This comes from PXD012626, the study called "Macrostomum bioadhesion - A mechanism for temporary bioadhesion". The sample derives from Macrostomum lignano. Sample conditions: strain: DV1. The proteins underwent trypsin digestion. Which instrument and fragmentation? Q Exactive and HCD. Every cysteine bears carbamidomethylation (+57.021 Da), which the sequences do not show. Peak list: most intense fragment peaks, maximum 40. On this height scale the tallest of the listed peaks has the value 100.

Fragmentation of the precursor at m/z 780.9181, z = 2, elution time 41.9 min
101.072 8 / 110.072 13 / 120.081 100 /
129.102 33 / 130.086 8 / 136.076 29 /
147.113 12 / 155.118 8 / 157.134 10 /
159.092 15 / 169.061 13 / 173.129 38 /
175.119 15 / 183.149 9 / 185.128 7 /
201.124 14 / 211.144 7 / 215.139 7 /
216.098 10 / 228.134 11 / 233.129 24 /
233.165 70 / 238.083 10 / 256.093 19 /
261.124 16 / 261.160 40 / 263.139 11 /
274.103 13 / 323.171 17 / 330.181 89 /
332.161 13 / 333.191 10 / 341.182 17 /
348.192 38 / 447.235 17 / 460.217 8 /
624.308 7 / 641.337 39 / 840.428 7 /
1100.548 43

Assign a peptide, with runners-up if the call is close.
FLSIPYAQPPTGNR 0.90

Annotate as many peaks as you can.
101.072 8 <Q immonium> / 110.072 13 <unassigned> / 120.081 100 <F immonium> /
129.102 33 <unassigned> / 130.086 8 <unassigned> / 136.076 29 <Y immonium> /
147.113 12 <unassigned> / 155.118 8 <unassigned> / 157.134 10 <unassigned> /
159.092 15 <unassigned> / 169.061 13 <unassigned> / 173.129 38 <int(LS-CO)> /
175.119 15 <y1> / 183.149 9 <int(IP-CO)> / 185.128 7 <unassigned> /
201.124 14 <int(LS)> / 211.144 7 <int(IP)> / 215.139 7 <unassigned> /
216.098 10 <unassigned> / 228.134 11 <unassigned> / 233.129 24 <int(PY-CO)> /
233.165 70 <a2> / 238.083 10 <unassigned> / 256.093 19 <unassigned> /
261.124 16 <int(PY)> / 261.160 40 <b2> / 263.139 11 <unassigned> /
274.103 13 <unassigned> / 323.171 17 <int(QPP)> / 330.181 89 <b3-H2O> /
332.161 13 <int(PYA)> / 333.191 10 <unassigned> / 341.182 17 <unassigned> /
348.192 38 <b3> / 447.235 17 <y4> / 460.217 8 <int(PYAQ)> /
624.308 7 <y6-NH3> / 641.337 39 <y6> / 840.428 7 <y8> /
1100.548 43 <y10>